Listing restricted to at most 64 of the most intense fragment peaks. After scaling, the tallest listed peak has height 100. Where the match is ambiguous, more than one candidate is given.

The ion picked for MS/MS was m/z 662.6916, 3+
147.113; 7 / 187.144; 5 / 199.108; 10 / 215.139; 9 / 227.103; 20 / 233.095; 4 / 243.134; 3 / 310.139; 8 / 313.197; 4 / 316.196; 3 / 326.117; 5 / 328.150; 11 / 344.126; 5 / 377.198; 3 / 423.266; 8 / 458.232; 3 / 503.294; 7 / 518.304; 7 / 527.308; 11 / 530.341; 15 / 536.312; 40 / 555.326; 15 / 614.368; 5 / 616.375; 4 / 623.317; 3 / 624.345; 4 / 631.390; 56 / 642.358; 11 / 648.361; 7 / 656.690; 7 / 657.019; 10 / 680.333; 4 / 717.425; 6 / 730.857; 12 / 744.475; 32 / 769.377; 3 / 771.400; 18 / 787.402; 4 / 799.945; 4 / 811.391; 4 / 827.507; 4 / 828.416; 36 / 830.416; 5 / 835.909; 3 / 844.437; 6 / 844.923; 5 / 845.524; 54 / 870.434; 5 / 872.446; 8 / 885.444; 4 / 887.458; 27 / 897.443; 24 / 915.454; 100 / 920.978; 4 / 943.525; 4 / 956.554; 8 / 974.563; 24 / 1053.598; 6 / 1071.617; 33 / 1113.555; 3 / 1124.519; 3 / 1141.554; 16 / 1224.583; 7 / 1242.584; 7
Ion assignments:
* 147.11 = y1 +K
* 530.34 = y4 +NLR
* 631.39 = y5 +T
* 316.20 = y5++
* 744.48 = y6 +L
* 845.52 = y7 +T
* 423.27 = y7++
* 974.56 = y8 +E
* 1071.62 = y9 +P
* 536.31 = y9++
* 313.20 = b2 +[Carbamyl]-LR
* 555.33 = b4 +LE
* 642.36 = b5 +S
* 771.40 = b6 +E
* 828.42 = b7 +G
* 915.45 = b8 +S
* 458.23 = b8++
* 1141.55 = b10 +PE
* 1242.58 = b11 +T
* 614.37 = y5-NH3
* 827.51 = y7-H2O
* 956.55 = y8-H2O
* 1053.60 = y9-H2O
* 527.31 = y9-H2O++
* 624.35 = b5-H2O
* 377.20 = b6-H2O++
* 811.39 = b7-NH3
* 897.44 = b8-H2O
* 1124.52 = b10-NH3
* 1224.58 = b11-H2O
* 887.46 = a8
* 1113.56 = a10
* 656.69 = precursor-H2O+++
* 657.02 = precursor-NH3+++
* 187.14 = int(TL-CO)
* 199.11 = int(PE-CO)
* 215.14 = int(TL)
* 227.10 = int(PE)
* 243.13 = int(LE)
* 310.14 = int(PET-H2O)
* 328.15 = int(PET)
Likeliest peptide: [Carbamyl]-LRLESEGSPETLTNLRK, firm, 99%
Modified residues: carbamylation on the N-terminus
Formula: C83H144N26O30
Protein: Very-long-chain (3R)-3-hydroxyacyl-CoA dehydratase 3 (HACD3, Q9P035)
Protein positions: 131-147
Species: Homo sapiens
Neutral mass: 1985.053 Da
Residues whose order the peaks leave open: L1-R2, L3-E4, N14-R16

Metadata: The sample was sourced from Homo sapiens. Sample details: strain: U2OS; treatment: hydroxyurea; time: 24 h; extract: His10-SUMO-2 conjugate purification (denaturing). Proteolysis: trypsin. Fragmentation mode: HCD.